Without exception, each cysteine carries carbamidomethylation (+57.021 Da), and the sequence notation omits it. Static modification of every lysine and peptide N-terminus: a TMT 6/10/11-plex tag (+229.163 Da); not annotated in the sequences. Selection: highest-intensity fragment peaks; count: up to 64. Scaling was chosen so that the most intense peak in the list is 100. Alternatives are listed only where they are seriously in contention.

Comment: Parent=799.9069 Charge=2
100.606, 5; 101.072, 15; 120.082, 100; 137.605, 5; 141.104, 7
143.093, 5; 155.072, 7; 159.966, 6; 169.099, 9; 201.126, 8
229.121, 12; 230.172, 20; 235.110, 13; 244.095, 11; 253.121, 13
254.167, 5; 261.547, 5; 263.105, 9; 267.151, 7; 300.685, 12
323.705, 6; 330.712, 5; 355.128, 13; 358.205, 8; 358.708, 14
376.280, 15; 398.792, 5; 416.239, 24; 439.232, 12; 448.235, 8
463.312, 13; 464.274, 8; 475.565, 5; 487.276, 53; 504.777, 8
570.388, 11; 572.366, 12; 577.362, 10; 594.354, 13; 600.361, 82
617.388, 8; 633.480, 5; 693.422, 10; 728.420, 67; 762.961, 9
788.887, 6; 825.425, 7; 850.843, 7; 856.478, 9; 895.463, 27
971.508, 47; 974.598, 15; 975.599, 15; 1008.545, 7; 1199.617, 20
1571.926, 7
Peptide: ADALQQDIDFFS (confident)
Molecular formula: C69[13C]4H108N15[15N]O24; Precursor error: +10.3 ppm; Matched intensity: 60%; From protein: Keratin, type II cytoskeletal 1 (Krt1, P04104); Peptide ends: one end was not made by the enzyme
Fragment matches: 101.072 [imm(Q)], 120.082 [imm(F)], 201.126 [int DI-CO], 229.121 [int DI], 230.172 [intact tag], 235.110 [y2-H2O], 244.095 [int QD], 253.121 [y2], 263.105 [int DF], 416.239 [b2], 487.276 [b3], 572.366 [a4], 600.361 [b4], 728.420 [b5], 856.478 [b6], 971.508 [b7], 1199.617 [b9]

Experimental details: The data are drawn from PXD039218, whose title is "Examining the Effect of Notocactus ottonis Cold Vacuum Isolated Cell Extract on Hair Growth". Conditions of this sample: organism: Mus musculus; material: skin; treatment: vehicle (propylene glycol, ethanol, water); time: 1 week; fraction: 4. Digestion: trypsin. The fragmentation method was HCD, and the measurements were made on Q Exactive.